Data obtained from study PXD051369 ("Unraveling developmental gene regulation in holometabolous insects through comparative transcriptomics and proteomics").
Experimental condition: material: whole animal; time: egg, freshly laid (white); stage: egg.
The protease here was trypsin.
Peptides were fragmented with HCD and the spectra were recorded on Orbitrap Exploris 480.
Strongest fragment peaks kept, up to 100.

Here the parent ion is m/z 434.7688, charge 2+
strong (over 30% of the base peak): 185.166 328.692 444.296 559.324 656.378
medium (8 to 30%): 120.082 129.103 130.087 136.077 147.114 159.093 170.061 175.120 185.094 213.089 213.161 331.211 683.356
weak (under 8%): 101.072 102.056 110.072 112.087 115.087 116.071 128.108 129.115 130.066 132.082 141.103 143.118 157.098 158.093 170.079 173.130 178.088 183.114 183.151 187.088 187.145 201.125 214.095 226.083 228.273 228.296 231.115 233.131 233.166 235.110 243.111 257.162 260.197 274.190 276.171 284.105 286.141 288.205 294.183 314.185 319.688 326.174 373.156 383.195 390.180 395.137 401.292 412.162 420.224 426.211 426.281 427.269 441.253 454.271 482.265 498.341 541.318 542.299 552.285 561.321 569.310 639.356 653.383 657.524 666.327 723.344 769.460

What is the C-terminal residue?
The residue is arginine (R).

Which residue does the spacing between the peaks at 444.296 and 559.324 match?
The gap comes to 115.028. The residue that fits is aspartate (D), residue mass 115.027.

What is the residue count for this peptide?
A total of 8 residues.

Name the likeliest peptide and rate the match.
VLPDLGVR, probability 0.99

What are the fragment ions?
656.378 → y6
444.296 → y4
185.166 → a2
559.324 → y5
328.692 → y6^2
213.089 → internal-PD
175.120 → y1
213.161 → b2
331.211 → y3
129.103 → internal-GV-CO
185.094 → internal-PD-CO
158.093 → y1-NH3
639.356 → y6-NH3
326.174 → internal-LPD
427.269 → y4-NH3
383.195 → internal-PDLG
314.185 → y3-NH3
482.265 → internal-PDLGV
257.162 → y2-NH3
541.318 → y5-H2O
769.460 → y7
112.087 → Imm-R-NH3
286.141 → internal-DLG
542.299 → y5-NH3
319.688 → y6-H2O^2
274.190 → y2
129.115 → Imm-R
157.098 → internal-GV

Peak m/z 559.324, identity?
The signal at m/z 559.324 corresponds to y5, namely the last 5 residues (DLGVR), charge 1+.